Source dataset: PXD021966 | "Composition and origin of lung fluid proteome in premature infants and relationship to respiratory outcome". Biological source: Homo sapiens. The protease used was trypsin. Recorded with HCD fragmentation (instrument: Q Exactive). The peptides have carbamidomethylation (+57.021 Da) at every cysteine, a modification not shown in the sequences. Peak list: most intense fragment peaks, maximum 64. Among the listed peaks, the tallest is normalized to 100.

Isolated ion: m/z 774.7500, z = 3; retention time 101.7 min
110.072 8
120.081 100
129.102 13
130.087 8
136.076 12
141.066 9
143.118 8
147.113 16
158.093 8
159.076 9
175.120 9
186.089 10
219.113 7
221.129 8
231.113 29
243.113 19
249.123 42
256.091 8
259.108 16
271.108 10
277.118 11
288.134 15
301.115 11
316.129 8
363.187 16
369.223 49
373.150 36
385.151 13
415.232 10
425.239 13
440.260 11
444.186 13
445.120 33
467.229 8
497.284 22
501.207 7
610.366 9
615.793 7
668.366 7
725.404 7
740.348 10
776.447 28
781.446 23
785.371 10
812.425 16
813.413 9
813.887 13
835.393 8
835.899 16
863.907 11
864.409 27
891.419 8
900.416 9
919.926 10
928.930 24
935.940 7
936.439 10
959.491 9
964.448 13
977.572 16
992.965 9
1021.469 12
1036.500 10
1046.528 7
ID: TPVLEQLPVLDASFSDLGAPPR (prob. 0.99)
Molecular formula: C105H168N26O33 | Error: +0.6 ppm | Share of listed intensity explained: 32% | Bonds covered: 12 of 21 | Source protein: Collagen alpha-2(XI) chain (COL11A2, P13942) | Residues: 1702-1723 | Precursor neutral mass: 2321.228 Da | Order taken from the database: T1-Q6, P8-V9, L10-A12
Interpreted peaks: 120.081 (F immonium), 369.223 (y3+), 781.446 (b7+), 497.284 (y5+), 812.425 (y8+), 977.572 (b9+), 425.239 (PVLD internal), 440.260 (y4+), 175.120 (y1+), 959.491 (y9+), 610.366 (y6+), 158.093 (y1-NH3+), 668.366 (b6+), 1046.528 (y10+), 725.404 (y7+)